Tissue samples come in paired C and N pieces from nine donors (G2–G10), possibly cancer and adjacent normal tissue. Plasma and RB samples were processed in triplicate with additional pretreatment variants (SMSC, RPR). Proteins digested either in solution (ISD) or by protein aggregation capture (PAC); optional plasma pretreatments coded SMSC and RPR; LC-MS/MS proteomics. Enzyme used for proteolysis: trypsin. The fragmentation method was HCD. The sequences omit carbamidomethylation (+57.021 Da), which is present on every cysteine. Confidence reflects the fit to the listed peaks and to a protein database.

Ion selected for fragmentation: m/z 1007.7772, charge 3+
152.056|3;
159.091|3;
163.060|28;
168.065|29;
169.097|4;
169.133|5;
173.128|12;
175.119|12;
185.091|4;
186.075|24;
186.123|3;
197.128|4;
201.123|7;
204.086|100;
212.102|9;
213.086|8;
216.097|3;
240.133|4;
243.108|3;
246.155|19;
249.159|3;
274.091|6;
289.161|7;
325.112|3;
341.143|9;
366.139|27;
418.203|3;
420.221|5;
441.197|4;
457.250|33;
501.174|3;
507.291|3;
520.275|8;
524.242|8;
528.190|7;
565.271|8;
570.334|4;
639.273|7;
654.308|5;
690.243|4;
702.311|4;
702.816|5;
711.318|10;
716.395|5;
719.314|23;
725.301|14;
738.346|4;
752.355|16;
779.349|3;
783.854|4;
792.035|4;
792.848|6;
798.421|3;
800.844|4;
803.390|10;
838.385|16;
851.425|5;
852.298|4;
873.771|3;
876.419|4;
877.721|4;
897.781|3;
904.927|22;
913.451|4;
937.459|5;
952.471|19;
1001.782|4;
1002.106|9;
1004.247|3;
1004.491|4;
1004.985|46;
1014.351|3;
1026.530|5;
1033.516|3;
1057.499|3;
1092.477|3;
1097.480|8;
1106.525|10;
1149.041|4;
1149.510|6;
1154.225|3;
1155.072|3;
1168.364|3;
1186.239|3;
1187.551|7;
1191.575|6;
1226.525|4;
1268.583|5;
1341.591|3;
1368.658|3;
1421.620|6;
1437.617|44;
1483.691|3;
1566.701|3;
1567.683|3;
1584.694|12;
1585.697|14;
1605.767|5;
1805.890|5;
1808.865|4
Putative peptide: KIYDPVCGTDGNTYPNECVLCFENR
ID confidence: 0.99
Elemental formula: C128H193N35O44S3 | Precursor mass error: -0.2 ppm | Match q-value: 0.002 | Precursor neutral mass: 3020.310 Da | Order taken from the database: K1-D4, P5-V6, G8-D10, G11-T13, P15-N16
Peak assignments: 175.119 -> y1 | 289.161 -> y2 | 341.143 -> PNE internal | 418.203 -> y3 | 501.174 -> PNEC internal | 520.275 -> b4 | 565.271 -> y4 | 702.311 -> b13-H2O 2+ | 702.816 -> b13-H2O 2+ M+1 | 711.318 -> b13 2+ | 716.395 -> b6 | 719.314 -> y11 2+ | 725.301 -> y5 | 783.854 -> b14-H2O 2+ | 792.848 -> b14 2+ | 800.844 -> y12 2+ | 838.385 -> y6 | 876.419 -> b7 | 937.459 -> y7 | 1002.106 -> parent-NH3 3+ | 1092.477 -> b19 2+ | 1097.480 -> y8 | 1149.510 -> b10 | 1226.525 -> y9 | 1421.620 -> b13 | 1437.617 -> y11 | 1584.694 -> b14 | 1585.697 -> b14 M+1